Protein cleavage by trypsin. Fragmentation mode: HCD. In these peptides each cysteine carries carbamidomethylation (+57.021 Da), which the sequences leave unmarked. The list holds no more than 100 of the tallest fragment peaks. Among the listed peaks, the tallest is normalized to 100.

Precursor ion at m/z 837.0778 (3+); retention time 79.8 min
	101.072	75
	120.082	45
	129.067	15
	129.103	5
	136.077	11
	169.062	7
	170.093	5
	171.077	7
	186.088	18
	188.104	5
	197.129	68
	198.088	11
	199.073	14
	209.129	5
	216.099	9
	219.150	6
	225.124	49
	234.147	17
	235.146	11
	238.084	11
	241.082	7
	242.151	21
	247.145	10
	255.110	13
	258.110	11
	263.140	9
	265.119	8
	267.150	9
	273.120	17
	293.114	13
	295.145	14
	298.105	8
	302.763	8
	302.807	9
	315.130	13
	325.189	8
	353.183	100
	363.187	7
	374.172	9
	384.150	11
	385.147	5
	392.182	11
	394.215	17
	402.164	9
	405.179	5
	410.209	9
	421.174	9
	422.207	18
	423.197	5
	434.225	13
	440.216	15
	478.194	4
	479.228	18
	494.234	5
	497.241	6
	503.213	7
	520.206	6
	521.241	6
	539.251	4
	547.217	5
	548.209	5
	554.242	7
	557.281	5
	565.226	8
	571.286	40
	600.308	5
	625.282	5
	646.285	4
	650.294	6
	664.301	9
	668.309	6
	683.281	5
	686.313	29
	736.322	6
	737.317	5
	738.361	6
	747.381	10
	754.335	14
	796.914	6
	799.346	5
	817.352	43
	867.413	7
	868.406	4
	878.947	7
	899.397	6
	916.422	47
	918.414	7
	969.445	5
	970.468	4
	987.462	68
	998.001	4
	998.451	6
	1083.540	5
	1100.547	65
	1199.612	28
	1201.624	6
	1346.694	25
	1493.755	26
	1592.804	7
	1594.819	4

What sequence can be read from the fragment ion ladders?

The precursor has m/z 837.0778 and charge 3+, which gives a neutral mass of 2508.212 Da.

y series, C-terminal residue first, counted from water plus a proton (19.018):
y2 234.147: +215.129 = a gap that could be K + S
y3 363.187: +129.040 = E
y4 434.225: +71.038 = A
y5 571.286: +137.061 = H
y6 686.313: +115.027 = D
y7 817.352: +131.039 = M
y8 916.422: +99.070 = V
y9 987.462: +71.040 = A
y10 1100.547: +113.085 = L/I
y11 1199.612: +99.065 = V
y12 1346.694: +147.082 = F
y13 1493.755: +147.061 = F
y14 1592.804: +99.049 = V
From the final y ion to the full peptide (MH+): 916.41 = a stretch of undetermined residues

b-ion ladder, read starting at the N-terminus, from a single proton (1.007):
b(n) 225.124: +224.117 = a stretch of undetermined residues
b(n) 353.183: +128.059 = Q
b(n) 440.216: +87.033 = S
b(n) 497.241: +57.025 = G
b(n) 754.335: +257.094 = a gap that could be C(+57.02) + P, or E + Q

From b 754.335, y 1592.804 and the neutral mass: 163.09 = Y

What the steps support is [224.117 Da]QSG[257.094 Da]YVFFVLAVMDHAE[215.129 Da]; they leave the rest open. Each L may be isoleucine.

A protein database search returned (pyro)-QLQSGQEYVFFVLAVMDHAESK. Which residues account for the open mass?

224.117: (pyro)-QL, 224.116 by calculation
257.094: QE, 257.101 by calculation
215.129: SK, 215.127 by calculation
Total: 2508.200 Da calculated, 2508.212 Da from the precursor.

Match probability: 99%
Peak assignments:
234.147  y2
363.187  y3
434.225  y4
571.286  y5
686.313  y6
817.352  y7
916.422  y8
987.462  y9
494.234  y9(2+)
1100.547  y10
1199.612  y11
600.308  y11(2+)
1346.694  y12
1493.755  y13
747.381  y13(2+)
1592.804  y14
796.914  y14(2+)
225.124  b2
353.183  b3
440.216  b4
497.241  b5
754.335  b7
129.103  y1-18
668.309  y6-18
799.346  y7-18
969.445  y9-18
998.001  y17-18(2+)
422.207  b4-18
479.228  b5-18
736.322  b7-18
737.317  b7-17
899.397  b8-18
998.451  b9-18
197.129  a2
325.189  a3
186.088  int GQ
188.104  int QS-28
198.088  int QS-18
216.099  int QS
219.150  int VF-28
235.146  int YV-28
242.151  int LQ
247.145  int VF
255.110  int QSG-18
258.110  int QE
263.140  int YV
265.119  int EY-28
267.150  int FF-28
273.120  int QSG
293.114  int EY
295.145  int FF
315.130  int GQE
374.172  int EYV-18
392.182  int EYV
394.215  int VFF
402.164  int SGQE
410.209  int YVF
421.174  int QEY
478.194  int GQEY
539.251  int EYVF
557.281  int YVFF
101.072  imm Q
120.082  imm F
136.077  imm Y